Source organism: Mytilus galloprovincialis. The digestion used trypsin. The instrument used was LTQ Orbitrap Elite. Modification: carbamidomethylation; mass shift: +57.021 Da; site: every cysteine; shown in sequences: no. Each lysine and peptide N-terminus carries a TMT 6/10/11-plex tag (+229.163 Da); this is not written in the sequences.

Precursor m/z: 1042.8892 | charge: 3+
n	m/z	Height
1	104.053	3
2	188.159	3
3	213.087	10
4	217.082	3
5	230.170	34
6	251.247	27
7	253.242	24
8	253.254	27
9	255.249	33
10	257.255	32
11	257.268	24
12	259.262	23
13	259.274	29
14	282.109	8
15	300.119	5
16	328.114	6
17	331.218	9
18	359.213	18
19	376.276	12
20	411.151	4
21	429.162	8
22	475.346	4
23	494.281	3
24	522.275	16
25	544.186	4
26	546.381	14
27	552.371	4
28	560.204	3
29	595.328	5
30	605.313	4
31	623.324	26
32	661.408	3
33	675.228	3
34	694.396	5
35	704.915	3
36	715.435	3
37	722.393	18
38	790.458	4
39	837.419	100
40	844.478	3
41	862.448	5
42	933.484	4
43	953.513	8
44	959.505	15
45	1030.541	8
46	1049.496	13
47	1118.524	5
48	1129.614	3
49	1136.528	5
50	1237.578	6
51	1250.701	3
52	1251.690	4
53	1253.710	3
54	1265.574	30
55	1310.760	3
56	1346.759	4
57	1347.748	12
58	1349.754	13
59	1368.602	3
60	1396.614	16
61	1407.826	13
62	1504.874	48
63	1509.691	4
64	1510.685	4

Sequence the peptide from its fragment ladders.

With m/z 1042.8892 and charge 3+, the precursor has a neutral mass of 3125.646 Da.

We read the y series from the C-terminus, starting from water plus a proton (19.018):
y1 376.276: +357.258 = K(+229.16)
y2 475.346: +99.070 = V
y3 546.381: +71.035 = A
y4 661.408: +115.027 = D
y5 790.458: +129.050 = E
y6 953.513: +163.055 = Y
y7 1310.760: +357.247 = K(+229.16)
y8 1407.826: +97.066 = P
y9 1504.874: +97.048 = P
Delta (MH+ - last y): 1621.78 = a stretch that the mass alone does not identify

Take a proton (1.007) as the start and read the b series from the N-terminus:
b1 359.213: +358.206 = E with the terminal +229.16
b2 522.275: +163.062 = Y
b3 623.324: +101.049 = T
b4 722.393: +99.069 = V
b5 837.419: +115.026 = D
b7 1049.496: +212.077 = a mass that would fit D + P
b8 1136.528: +87.032 = S
b9 1265.574: +129.046 = E
b10 1396.614: +131.040 = M
b11 1509.691: +113.077 = L/I

Across the two ladders, b 1509.691 to the complement of y 1504.874: 113.10 = L/I

Together the steps give EYTVD[gap 212.077]SEMLLPPKYEDAVK, with each open stretch written as its mass. Any L could be I.

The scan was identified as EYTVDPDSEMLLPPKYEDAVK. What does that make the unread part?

212.077 = PD (calculated 212.080)
The whole peptide comes to 3125.645 Da, against 3125.646 measured.

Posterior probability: 99%
Interpreted peaks: b5 at 837.419, y9 at 1504.874, cleaved tag at 230.170, b9 at 1265.574, b3 at 623.324, b4 at 722.393, b1 at 359.213, b10 at 1396.614, b2 at 522.275, int PPKYED at 959.505, y3 at 546.381, y8 at 1407.826, b7 at 1049.496, y1 at 376.276, int DP at 213.087, a1 at 331.218, int PDSE at 429.162, int PDS-H2O at 282.109, y6 at 953.513, a9 at 1237.578, int DPD at 328.114, int PKYED at 862.448, a4 at 694.396, b8 at 1136.528, a3 at 595.328, b8-H2O at 1118.524, int PDS at 300.119, b11+i at 1510.685, y2 at 475.346, b3-H2O at 605.313, b11 at 1509.691, y5 at 790.458, int PPK at 552.371, int PKYEDA at 933.484, int SE at 217.082, y7 at 1310.760, int PDSEM at 560.204, y4 at 661.408, int PPKYE at 844.478, a2 at 494.281, immonium M at 104.053, int PPKY at 715.435